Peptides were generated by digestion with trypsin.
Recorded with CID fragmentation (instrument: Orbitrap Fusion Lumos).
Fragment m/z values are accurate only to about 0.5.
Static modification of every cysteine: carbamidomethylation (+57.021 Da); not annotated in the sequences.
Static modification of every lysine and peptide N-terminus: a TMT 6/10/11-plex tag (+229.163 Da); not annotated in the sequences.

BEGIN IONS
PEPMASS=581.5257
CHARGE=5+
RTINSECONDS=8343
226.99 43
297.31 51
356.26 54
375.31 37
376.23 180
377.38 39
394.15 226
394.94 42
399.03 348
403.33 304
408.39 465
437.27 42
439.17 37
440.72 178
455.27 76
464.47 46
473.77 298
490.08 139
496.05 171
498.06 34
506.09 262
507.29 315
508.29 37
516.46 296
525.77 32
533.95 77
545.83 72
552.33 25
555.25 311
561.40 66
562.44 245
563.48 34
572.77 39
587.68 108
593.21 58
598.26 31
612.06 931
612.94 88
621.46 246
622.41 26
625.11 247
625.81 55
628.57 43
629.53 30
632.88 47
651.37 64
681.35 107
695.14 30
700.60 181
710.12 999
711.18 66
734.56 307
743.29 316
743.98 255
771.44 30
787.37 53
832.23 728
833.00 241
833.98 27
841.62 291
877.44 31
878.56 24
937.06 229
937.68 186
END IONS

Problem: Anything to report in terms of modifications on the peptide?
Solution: Yes, oxidation on M8.

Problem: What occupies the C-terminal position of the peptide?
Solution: Lysine, K.

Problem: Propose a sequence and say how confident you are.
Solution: AVVHGILM[+15.9949]GVPVPFPIPEPDGCK (99%)

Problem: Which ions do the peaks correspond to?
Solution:
- 376.23: y1
- 593.21: y3
- 403.33: y5(2+)
- 516.46: y7(2+)
- 621.46: y9(2+)
- 743.29: y11(2+)
- 841.62: y13(2+)
- 562.44: b9(2+)
- 612.06: b10(2+)
- 710.12: b12(2+)
- 832.23: b14(2+)
- 937.06: b16(2+)
- 787.37: y5-H2O
- 377.38: y1+i